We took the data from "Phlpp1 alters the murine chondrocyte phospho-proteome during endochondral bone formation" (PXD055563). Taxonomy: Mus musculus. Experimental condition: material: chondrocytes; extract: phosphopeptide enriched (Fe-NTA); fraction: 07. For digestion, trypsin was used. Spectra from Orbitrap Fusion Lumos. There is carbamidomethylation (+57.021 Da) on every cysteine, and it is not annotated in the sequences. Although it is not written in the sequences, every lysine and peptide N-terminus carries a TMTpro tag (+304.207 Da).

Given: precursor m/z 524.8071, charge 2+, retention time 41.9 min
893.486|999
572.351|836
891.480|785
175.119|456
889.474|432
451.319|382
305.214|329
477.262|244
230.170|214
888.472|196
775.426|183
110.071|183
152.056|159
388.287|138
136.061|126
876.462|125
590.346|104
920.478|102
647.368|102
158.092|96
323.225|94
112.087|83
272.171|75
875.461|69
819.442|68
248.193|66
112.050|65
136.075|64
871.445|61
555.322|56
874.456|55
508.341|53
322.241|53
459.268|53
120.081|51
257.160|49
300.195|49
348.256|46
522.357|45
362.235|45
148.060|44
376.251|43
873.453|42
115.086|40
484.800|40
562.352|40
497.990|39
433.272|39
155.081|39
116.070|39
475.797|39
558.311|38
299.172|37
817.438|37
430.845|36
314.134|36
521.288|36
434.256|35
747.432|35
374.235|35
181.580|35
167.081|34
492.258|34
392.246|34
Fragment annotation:
- y1 +R, 175.119
- y4 +GQV, 459.268
- y5 +I, 572.351
- b1 +G, 362.235
- b2 +D, 477.262
- b3 +I, 590.346
- b4 +G, 647.368
- b5 +Q, 775.426
- y1-17, 158.092
- y2-17, 257.160
- y5-17, 555.322
- a3, 562.352
- a5, 747.432
- int IGQ, 299.172
- imm. R-17, 112.087
- intact tag, 305.214
Putative peptide: GDIGQVR, good
Calculated mass: 1047.5997 Da
Error: -0.1 ppm
Bonds covered: 6 of 6
Protein: Leucine-rich PPR motif-containing protein, mitochondrial (Lrpprc, Q6PB66)
Organism: Mus musculus
Precursor neutral mass: 1047.600 Da
Order not shown by the fragments: none